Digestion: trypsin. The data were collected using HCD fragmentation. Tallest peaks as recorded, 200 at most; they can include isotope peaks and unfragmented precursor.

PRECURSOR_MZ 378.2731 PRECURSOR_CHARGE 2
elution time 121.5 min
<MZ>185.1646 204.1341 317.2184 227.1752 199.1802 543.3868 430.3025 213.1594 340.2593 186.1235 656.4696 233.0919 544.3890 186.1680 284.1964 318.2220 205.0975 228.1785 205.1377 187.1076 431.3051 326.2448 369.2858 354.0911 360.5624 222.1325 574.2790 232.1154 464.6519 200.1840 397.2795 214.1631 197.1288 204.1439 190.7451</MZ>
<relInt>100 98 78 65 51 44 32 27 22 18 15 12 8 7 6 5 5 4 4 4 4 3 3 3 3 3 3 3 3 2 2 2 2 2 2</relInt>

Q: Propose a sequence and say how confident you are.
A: VLLLLGK, probability 0.99

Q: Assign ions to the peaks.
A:
| m/z | ion |
|---|---|
| 185.1646 | a2 |
| 186.1235 | y2-18 |
| 186.1680 | a2 M+1 |
| 187.1076 | y2-17 |
| 199.1802 | internal LL-28 |
| 200.1840 | internal LL-28 M+1 |
| 204.1341 | y2 |
| 205.1377 | y2 M+1 |
| 213.1594 | b2 |
| 214.1631 | b2 M+1 |
| 227.1752 | internal LL |
| 228.1785 | internal LL M+1 |
| 284.1964 | internal LLG |
| 317.2184 | y3 |
| 318.2220 | y3 M+1 |
| 326.2448 | b3 |
| 340.2593 | internal LLL |
| 397.2795 | internal LLLG |
| 430.3025 | y4 |
| 431.3051 | y4 M+1 |
| 543.3868 | y5 |
| 544.3890 | y5 M+1 |
| 656.4696 | y6 |

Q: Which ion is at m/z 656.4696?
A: At m/z 656.4696: y6, corresponding to the last 6 residues (LLLLGK), charge 1+.

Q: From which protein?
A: Type-4 uracil-DNA glycosylase (CT0206, Q8KFW4), residues 137 to 143.